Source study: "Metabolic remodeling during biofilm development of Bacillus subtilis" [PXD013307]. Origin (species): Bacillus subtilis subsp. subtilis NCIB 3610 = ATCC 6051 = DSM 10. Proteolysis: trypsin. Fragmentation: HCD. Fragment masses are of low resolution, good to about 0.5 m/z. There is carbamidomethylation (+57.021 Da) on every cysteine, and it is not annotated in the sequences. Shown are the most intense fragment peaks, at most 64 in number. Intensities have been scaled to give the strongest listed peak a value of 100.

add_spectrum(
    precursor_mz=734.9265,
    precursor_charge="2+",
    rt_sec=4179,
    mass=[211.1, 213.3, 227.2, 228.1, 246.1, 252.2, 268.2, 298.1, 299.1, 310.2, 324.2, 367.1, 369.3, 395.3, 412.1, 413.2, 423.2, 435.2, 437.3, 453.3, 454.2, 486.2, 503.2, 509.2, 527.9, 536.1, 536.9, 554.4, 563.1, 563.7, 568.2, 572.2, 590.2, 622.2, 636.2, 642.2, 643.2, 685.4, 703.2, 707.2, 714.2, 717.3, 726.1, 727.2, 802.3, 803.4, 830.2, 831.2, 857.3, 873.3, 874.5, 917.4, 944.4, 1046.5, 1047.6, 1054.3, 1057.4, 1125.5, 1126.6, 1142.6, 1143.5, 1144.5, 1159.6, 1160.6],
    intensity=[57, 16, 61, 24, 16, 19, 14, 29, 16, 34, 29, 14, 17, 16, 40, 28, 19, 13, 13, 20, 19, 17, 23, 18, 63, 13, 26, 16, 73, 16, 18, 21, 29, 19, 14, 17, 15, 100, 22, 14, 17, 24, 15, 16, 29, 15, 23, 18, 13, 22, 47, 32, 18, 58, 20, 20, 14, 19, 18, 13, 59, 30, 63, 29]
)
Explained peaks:
ion	m/z
y2	246.1
y4	503.2
y5	590.2
y6	703.2
y7	802.3
y8	917.4
y9	1046.5
y10	1159.6
y12 2+	685.4
b3	310.2
b4	423.2
y4-NH3	486.2
y5-H2O	572.2
y10-NH3	1142.6
a4	395.3
precursor-H2O 2+	726.1
y7 isotope	803.4
y9 isotope	1047.6
y10 isotope	1160.6
Proposed peptide: VPLLEDVLSWAVK
Match probability: 99%
Other possibilities: n/a
Mass error: +3.2 ppm
Explained intensity: 34%
Backbone bonds with an ion: 9 of 12
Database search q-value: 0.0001
Organism: Bacillus subtilis
Stretches of unproven order: P2-L3, W10-A11, V12-K13